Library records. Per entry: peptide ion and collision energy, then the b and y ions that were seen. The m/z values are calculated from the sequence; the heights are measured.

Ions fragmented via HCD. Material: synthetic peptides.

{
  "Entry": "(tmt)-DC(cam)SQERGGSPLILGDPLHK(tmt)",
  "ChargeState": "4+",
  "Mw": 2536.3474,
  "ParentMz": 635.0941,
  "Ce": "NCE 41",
  "peaks": [
  {"mz": 257.171, "intensity": 100, "ion": "y2^2+"},
  {"mz": 313.713, "intensity": 14, "ion": "y3^2+"},
  {"mz": 345.197, "intensity": 10, "ion": "b1"},
  {"mz": 362.239, "intensity": 23, "ion": "y4^2+"},
  {"mz": 376.276, "intensity": 84, "ion": "y1"},
  {"mz": 419.753, "intensity": 2, "ion": "y5^2+"},
  {"mz": 448.264, "intensity": 2, "ion": "y6^2+"},
  {"mz": 503.235, "intensity": 4, "ion": "b6^2+"},
  {"mz": 504.806, "intensity": 1, "ion": "y7^2+"},
  {"mz": 505.228, "intensity": 3, "ion": "b2"},
  {"mz": 513.335, "intensity": 74, "ion": "y2"},
  {"mz": 560.256, "intensity": 4, "ion": "b8^2+"},
  {"mz": 592.260, "intensity": 2, "ion": "b3"},
  {"mz": 603.772, "intensity": 42, "ion": "b9^2+"},
  {"mz": 626.419, "intensity": 13, "ion": "y3"},
  {"mz": 652.299, "intensity": 10, "ion": "b10^2+"},
  {"mz": 708.841, "intensity": 79, "ion": "b11^2+"},
  {"mz": 720.318, "intensity": 3, "ion": "b4"},
  {"mz": 723.471, "intensity": 21, "ion": "y4"},
  {"mz": 765.383, "intensity": 28, "ion": "b12^2+"},
  {"mz": 821.925, "intensity": 4, "ion": "b13^2+"},
  {"mz": 849.361, "intensity": 3, "ion": "b5"},
  {"mz": 850.435, "intensity": 3, "ion": "b14^2+"},
  {"mz": 895.520, "intensity": 4, "ion": "y6"},
  {"mz": 907.949, "intensity": 30, "ion": "b15^2+"},
  {"mz": 1008.604, "intensity": 1, "ion": "y7"},
  {"mz": 1206.537, "intensity": 1, "ion": "b9"},
  {"mz": 1416.674, "intensity": 1, "ion": "b11"}
]
}

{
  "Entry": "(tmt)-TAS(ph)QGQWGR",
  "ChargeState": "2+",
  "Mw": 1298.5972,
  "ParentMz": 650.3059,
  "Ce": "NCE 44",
  "peaks": [
  {"mz": 175.119, "intensity": 100, "ion": "y1"},
  {"mz": 232.140, "intensity": 47, "ion": "y2"},
  {"mz": 331.218, "intensity": 83, "ion": "b1"},
  {"mz": 402.255, "intensity": 50, "ion": "b2"},
  {"mz": 418.220, "intensity": 38, "ion": "y3"},
  {"mz": 546.278, "intensity": 11, "ion": "y4"},
  {"mz": 569.253, "intensity": 12, "ion": "b3"},
  {"mz": 603.300, "intensity": 34, "ion": "y5"},
  {"mz": 697.312, "intensity": 3, "ion": "b4"},
  {"mz": 731.358, "intensity": 22, "ion": "y6"},
  {"mz": 882.392, "intensity": 6, "ion": "b6"}
]
}

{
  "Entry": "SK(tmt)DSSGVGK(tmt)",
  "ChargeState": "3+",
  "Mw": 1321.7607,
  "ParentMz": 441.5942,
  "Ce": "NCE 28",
  "peaks": [
  {"mz": 266.686, "intensity": 6, "ion": "y3^2+"},
  {"mz": 280.666, "intensity": 2, "ion": "b3^2+"},
  {"mz": 295.197, "intensity": 1, "ion": "y4^2+"},
  {"mz": 324.182, "intensity": 2, "ion": "b4^2+"},
  {"mz": 367.698, "intensity": 1, "ion": "b5^2+"},
  {"mz": 376.276, "intensity": 8, "ion": "y1"},
  {"mz": 396.208, "intensity": 5, "ion": "b6^2+"},
  {"mz": 433.297, "intensity": 100, "ion": "y2"},
  {"mz": 445.297, "intensity": 8, "ion": "b2"},
  {"mz": 445.743, "intensity": 2, "ion": "b7^2+"},
  {"mz": 532.366, "intensity": 8, "ion": "y3"},
  {"mz": 560.324, "intensity": 12, "ion": "b3"},
  {"mz": 589.387, "intensity": 17, "ion": "y4"},
  {"mz": 647.356, "intensity": 7, "ion": "b4"},
  {"mz": 676.419, "intensity": 7, "ion": "y5"},
  {"mz": 734.388, "intensity": 6, "ion": "b5"},
  {"mz": 791.410, "intensity": 16, "ion": "b6"}
]
}

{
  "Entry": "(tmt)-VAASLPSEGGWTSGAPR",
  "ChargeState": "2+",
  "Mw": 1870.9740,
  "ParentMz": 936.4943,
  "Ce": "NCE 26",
  "peaks": [
  {"mz": 175.119, "intensity": 4, "ion": "y1"},
  {"mz": 272.172, "intensity": 13, "ion": "y2"},
  {"mz": 329.239, "intensity": 69, "ion": "b1"},
  {"mz": 343.209, "intensity": 2, "ion": "y3"},
  {"mz": 400.230, "intensity": 3, "ion": "y4"},
  {"mz": 400.276, "intensity": 41, "ion": "b2"},
  {"mz": 471.313, "intensity": 44, "ion": "b3"},
  {"mz": 487.262, "intensity": 6, "ion": "y5"},
  {"mz": 558.345, "intensity": 54, "ion": "b4"},
  {"mz": 588.310, "intensity": 5, "ion": "y6"},
  {"mz": 601.283, "intensity": 5, "ion": "y12^2+"},
  {"mz": 671.429, "intensity": 100, "ion": "b5"},
  {"mz": 768.482, "intensity": 2, "ion": "b6"},
  {"mz": 774.389, "intensity": 2, "ion": "y7"},
  {"mz": 831.411, "intensity": 2, "ion": "y8"},
  {"mz": 855.514, "intensity": 3, "ion": "b7"},
  {"mz": 888.432, "intensity": 24, "ion": "y9"},
  {"mz": 984.556, "intensity": 12, "ion": "b8"},
  {"mz": 1017.475, "intensity": 2, "ion": "y10"},
  {"mz": 1098.599, "intensity": 3, "ion": "b10"},
  {"mz": 1104.507, "intensity": 3, "ion": "y11"},
  {"mz": 1201.560, "intensity": 70, "ion": "y12"},
  {"mz": 1284.679, "intensity": 2, "ion": "b11"},
  {"mz": 1314.644, "intensity": 9, "ion": "y13"},
  {"mz": 1401.676, "intensity": 13, "ion": "y14"},
  {"mz": 1472.713, "intensity": 10, "ion": "y15"},
  {"mz": 1543.750, "intensity": 17, "ion": "y16"},
  {"mz": 1600.817, "intensity": 3, "ion": "b15"}
]
}

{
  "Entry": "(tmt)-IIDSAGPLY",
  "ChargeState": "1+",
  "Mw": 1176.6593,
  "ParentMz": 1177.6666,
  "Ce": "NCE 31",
  "peaks": [
  {"mz": 295.165, "intensity": 1, "ion": "y2"},
  {"mz": 343.254, "intensity": 35, "ion": "b1"},
  {"mz": 392.218, "intensity": 6, "ion": "y3"},
  {"mz": 449.239, "intensity": 4, "ion": "y4"},
  {"mz": 456.338, "intensity": 26, "ion": "b2"},
  {"mz": 571.365, "intensity": 100, "ion": "b3"},
  {"mz": 658.397, "intensity": 58, "ion": "b4"},
  {"mz": 729.434, "intensity": 63, "ion": "b5"},
  {"mz": 786.456, "intensity": 69, "ion": "b6"},
  {"mz": 835.420, "intensity": 2, "ion": "y8"},
  {"mz": 883.509, "intensity": 11, "ion": "b7"},
  {"mz": 996.593, "intensity": 30, "ion": "b8"}
]
}

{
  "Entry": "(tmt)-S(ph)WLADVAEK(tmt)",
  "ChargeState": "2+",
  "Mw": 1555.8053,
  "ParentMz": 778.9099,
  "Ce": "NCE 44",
  "peaks": [
  {"mz": 376.276, "intensity": 100, "ion": "y1"},
  {"mz": 397.169, "intensity": 22, "ion": "b1"},
  {"mz": 505.318, "intensity": 34, "ion": "y2"},
  {"mz": 576.355, "intensity": 36, "ion": "y3"},
  {"mz": 675.424, "intensity": 32, "ion": "y4"},
  {"mz": 696.332, "intensity": 4, "ion": "b3"},
  {"mz": 790.451, "intensity": 15, "ion": "y5"},
  {"mz": 861.488, "intensity": 16, "ion": "y6"},
  {"mz": 882.396, "intensity": 4, "ion": "b5"},
  {"mz": 974.572, "intensity": 6, "ion": "y7"},
  {"mz": 1160.651, "intensity": 2, "ion": "y8"}
]
}

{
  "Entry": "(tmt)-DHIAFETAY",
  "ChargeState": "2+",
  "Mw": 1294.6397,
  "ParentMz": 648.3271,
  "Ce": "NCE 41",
  "peaks": [
  {"mz": 182.081, "intensity": 10, "ion": "y1"},
  {"mz": 253.118, "intensity": 3, "ion": "y2"},
  {"mz": 333.692, "intensity": 27, "ion": "b4^2+"},
  {"mz": 345.197, "intensity": 18, "ion": "b1"},
  {"mz": 407.226, "intensity": 3, "ion": "b5^2+"},
  {"mz": 471.748, "intensity": 2, "ion": "b6^2+"},
  {"mz": 482.256, "intensity": 100, "ion": "b2"},
  {"mz": 595.340, "intensity": 24, "ion": "b3"},
  {"mz": 666.377, "intensity": 25, "ion": "b4"},
  {"mz": 813.446, "intensity": 4, "ion": "b5"},
  {"mz": 942.488, "intensity": 2, "ion": "b6"}
]
}

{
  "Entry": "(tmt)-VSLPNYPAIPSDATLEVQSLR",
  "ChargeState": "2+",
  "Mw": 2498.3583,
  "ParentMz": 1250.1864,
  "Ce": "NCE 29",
  "peaks": [
  {"mz": 175.119, "intensity": 9, "ion": "y1"},
  {"mz": 329.239, "intensity": 22, "ion": "b1"},
  {"mz": 416.271, "intensity": 30, "ion": "b2"},
  {"mz": 529.355, "intensity": 100, "ion": "b3"},
  {"mz": 602.362, "intensity": 13, "ion": "y5"},
  {"mz": 626.407, "intensity": 4, "ion": "b4"},
  {"mz": 740.450, "intensity": 17, "ion": "b5"},
  {"mz": 903.514, "intensity": 52, "ion": "b6"},
  {"mz": 986.013, "intensity": 4, "ion": "y18^2+"},
  {"mz": 1016.573, "intensity": 43, "ion": "y9"},
  {"mz": 1071.604, "intensity": 17, "ion": "b8"},
  {"mz": 1184.688, "intensity": 57, "ion": "b9"},
  {"mz": 1218.632, "intensity": 9, "ion": "y11"},
  {"mz": 1315.685, "intensity": 91, "ion": "y12"},
  {"mz": 1368.772, "intensity": 4, "ion": "b11"},
  {"mz": 1428.769, "intensity": 9, "ion": "y13"},
  {"mz": 1483.799, "intensity": 13, "ion": "b12"},
  {"mz": 1499.806, "intensity": 4, "ion": "y14"},
  {"mz": 1596.859, "intensity": 65, "ion": "y15"},
  {"mz": 1759.922, "intensity": 9, "ion": "y16"},
  {"mz": 1768.968, "intensity": 4, "ion": "b15"},
  {"mz": 1971.018, "intensity": 57, "ion": "y18"}
]
}

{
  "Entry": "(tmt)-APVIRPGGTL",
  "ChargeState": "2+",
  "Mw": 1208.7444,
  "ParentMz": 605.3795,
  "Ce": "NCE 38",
  "peaks": [
  {"mz": 132.102, "intensity": 3, "ion": "y1"},
  {"mz": 233.150, "intensity": 6, "ion": "y2"},
  {"mz": 290.171, "intensity": 1, "ion": "y3"},
  {"mz": 301.207, "intensity": 100, "ion": "b1"},
  {"mz": 383.760, "intensity": 25, "ion": "b5^2+"},
  {"mz": 398.260, "intensity": 3, "ion": "b2"},
  {"mz": 444.245, "intensity": 32, "ion": "y5"},
  {"mz": 455.279, "intensity": 2, "ion": "y9^2+"},
  {"mz": 460.798, "intensity": 1, "ion": "b7^2+"},
  {"mz": 489.308, "intensity": 3, "ion": "b8^2+"},
  {"mz": 497.328, "intensity": 27, "ion": "b3"},
  {"mz": 539.832, "intensity": 6, "ion": "b9^2+"},
  {"mz": 600.346, "intensity": 5, "ion": "y6"},
  {"mz": 610.413, "intensity": 18, "ion": "b4"},
  {"mz": 713.430, "intensity": 5, "ion": "y7"},
  {"mz": 766.514, "intensity": 2, "ion": "b5"},
  {"mz": 812.499, "intensity": 4, "ion": "y8"},
  {"mz": 909.552, "intensity": 85, "ion": "y9"}
]
}